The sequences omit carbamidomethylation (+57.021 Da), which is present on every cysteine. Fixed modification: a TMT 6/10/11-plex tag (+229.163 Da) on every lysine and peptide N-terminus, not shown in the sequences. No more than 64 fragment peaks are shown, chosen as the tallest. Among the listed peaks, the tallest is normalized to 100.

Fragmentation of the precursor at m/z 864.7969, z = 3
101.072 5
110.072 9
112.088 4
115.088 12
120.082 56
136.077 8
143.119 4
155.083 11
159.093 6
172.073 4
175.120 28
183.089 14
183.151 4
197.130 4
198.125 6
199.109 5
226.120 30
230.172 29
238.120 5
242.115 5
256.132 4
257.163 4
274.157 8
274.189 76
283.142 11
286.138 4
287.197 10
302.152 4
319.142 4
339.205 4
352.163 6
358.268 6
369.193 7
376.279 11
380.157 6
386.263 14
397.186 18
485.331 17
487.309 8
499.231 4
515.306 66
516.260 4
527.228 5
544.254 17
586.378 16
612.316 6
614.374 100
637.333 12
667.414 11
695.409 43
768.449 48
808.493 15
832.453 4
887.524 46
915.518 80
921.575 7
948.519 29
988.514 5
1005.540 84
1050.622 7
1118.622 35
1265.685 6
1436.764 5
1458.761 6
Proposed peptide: GVEVPGYPQGNFIGPTIFTDVR (high)
Mods: only the fixed ones
Molecular formula: C117[13C]4H183N28[15N]O34
Calculated monoisotopic mass: 2591.3587 Da
Precursor error: +3.9 ppm
Bonds covered: 13 of 21
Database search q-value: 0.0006
Precursor neutral mass: 2591.369 Da
Peak annotations: 101.072 is imm Q; 112.088 is imm R-NH3; 120.082 is imm F; 136.077 is imm Y; 155.083 is internal-PG; 172.073 is internal-GN; 175.120 is y1; 197.130 is internal-VP; 198.125 is internal-PQ-CO; 199.109 is internal-PT; 226.120 is internal-PQ; 230.172 is tag ion; 238.120 is internal-GPT-H2O; 256.132 is internal-GPT; 257.163 is y2-NH3; 274.189 is y2; 283.142 is internal-PQG; 287.197 is b1; 319.142 is internal-GNF; 358.268 is a2; 386.263 is b2; 397.186 is internal-PQGN; 487.309 is a3; 515.306 is b3; 544.254 is internal-PQGNF; 586.378 is a4; 614.374 is b4; 637.333 is y5; 768.449 is b6; 948.519 is y8; 988.514 is y9-NH3; 1005.540 is y9; 1118.622 is y10; 1265.685 is y11; 1436.764 is y13

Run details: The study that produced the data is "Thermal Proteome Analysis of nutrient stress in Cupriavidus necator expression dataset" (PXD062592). Source species: Cupriavidus necator H16. Sample conditions: strain: H16; material: cells. Digestion of the proteins employed trypsin. Acquisition was done on Q Exactive. Fragment m/z values are singly charged equivalents where a charge could be assigned, and as recorded otherwise.